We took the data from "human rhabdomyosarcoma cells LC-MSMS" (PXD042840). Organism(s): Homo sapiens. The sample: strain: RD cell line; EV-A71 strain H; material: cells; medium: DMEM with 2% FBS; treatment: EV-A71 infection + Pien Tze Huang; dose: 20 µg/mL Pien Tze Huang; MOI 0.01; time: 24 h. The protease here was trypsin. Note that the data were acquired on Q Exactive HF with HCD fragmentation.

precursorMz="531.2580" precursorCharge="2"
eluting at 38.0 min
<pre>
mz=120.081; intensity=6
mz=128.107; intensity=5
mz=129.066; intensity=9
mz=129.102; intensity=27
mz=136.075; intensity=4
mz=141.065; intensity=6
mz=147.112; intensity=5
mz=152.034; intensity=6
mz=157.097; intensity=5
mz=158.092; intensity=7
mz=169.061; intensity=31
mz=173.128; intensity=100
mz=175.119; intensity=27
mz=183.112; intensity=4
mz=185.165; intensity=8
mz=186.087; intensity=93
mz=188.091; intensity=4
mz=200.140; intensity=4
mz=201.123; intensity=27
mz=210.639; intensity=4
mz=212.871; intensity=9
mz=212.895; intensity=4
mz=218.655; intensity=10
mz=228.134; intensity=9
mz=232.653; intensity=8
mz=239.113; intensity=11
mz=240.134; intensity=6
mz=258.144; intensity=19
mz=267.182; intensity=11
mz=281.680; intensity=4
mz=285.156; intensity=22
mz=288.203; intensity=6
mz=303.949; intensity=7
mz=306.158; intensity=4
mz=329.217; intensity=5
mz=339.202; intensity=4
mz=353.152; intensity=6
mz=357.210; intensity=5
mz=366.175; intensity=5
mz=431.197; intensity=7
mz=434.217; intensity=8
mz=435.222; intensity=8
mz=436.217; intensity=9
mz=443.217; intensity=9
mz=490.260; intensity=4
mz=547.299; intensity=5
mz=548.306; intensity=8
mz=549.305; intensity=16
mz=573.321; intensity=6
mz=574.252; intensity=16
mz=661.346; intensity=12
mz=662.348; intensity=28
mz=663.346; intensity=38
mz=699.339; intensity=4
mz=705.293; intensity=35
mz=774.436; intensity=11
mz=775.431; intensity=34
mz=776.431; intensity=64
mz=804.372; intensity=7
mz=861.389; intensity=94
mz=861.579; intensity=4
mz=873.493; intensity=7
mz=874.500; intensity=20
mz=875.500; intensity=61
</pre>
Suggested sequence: TVGVMMMHR
Match confidence: almost certain
PTMs: none
Calculated mass: 1060.4980 Da
Mass error: +3.2 ppm
Matched intensity: 36%
From protein: Serpin H1 (SERPINH1, P50454)
Specificity: one end was not made by the enzyme
Order not shown by the fragments: T1-V2, M7-H8
Fragment assignments:
* 158.09 = y1-NH3
* 173.13 = a2
* 175.12 = y1
* 183.11 = b2-H2O
* 201.12 = b2
* 240.13 = b3-H2O
* 258.14 = b3
* 329.22 = a4
* 339.20 = b4-H2O
* 353.15 = y5++
* 357.21 = b4
* 431.20 = y7++
* 443.22 = y3
* 574.25 = y4
* 705.29 = y5
* 804.37 = y6
* 861.39 = y7